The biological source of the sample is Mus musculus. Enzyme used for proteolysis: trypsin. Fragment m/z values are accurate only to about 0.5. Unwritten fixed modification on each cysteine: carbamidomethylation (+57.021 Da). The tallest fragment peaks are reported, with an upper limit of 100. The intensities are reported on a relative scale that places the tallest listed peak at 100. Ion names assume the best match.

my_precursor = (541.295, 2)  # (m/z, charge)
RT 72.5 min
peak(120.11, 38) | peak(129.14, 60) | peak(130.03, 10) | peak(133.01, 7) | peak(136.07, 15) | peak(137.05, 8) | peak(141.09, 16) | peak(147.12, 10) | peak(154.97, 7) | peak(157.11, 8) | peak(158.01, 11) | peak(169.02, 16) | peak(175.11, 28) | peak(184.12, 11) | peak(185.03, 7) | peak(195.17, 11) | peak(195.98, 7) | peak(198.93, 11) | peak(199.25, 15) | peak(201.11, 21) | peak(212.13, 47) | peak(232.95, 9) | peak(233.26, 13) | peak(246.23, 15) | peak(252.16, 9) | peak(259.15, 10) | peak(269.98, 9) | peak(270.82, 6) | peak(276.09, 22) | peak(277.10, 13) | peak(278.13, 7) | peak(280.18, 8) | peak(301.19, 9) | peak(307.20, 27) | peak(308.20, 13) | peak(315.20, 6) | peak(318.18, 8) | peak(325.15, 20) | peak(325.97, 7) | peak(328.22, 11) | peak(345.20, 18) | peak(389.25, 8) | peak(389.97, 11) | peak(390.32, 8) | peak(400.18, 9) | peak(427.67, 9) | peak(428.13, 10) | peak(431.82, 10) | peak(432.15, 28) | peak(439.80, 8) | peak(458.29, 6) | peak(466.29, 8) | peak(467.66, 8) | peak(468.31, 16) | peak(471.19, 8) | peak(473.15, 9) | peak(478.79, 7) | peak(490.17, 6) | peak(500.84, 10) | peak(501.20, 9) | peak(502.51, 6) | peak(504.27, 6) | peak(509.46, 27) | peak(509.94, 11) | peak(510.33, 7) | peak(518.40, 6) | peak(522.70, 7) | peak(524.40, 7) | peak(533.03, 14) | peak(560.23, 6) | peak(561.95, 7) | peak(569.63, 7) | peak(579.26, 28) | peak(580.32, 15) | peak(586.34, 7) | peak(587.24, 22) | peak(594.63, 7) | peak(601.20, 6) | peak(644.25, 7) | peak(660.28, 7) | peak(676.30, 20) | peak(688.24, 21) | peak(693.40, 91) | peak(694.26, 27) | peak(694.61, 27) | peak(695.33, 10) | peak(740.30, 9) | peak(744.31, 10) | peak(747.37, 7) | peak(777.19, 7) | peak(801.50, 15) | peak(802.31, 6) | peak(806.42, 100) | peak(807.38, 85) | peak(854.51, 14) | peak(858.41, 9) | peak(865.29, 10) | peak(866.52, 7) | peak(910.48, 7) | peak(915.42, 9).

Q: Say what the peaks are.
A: 175.11 y1; 345.20 y3; 432.15 y4; 579.26 y5; 693.40 y6; 806.42 y7; 276.09 b2; 389.25 b3; 157.11 y1-H2O; 328.22 y3-NH3; 676.30 y6-NH3; 259.15 b2-NH3; 694.26 y6 isotope

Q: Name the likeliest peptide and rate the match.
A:
  M[+15.9949]KLNFSGLR (confidence 99%)

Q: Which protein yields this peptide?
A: Carbonyl reductase [NADPH] 2 (Cbr2, P08074), residues 1 to 9.

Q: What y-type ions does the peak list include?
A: y1, y3, y4, y5, y6 and y7.

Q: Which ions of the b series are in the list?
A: b2 and b3.

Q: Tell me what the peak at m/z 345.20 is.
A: m/z 345.20 is due to y3, that is, the last 3 residues (GLR), charge 1+.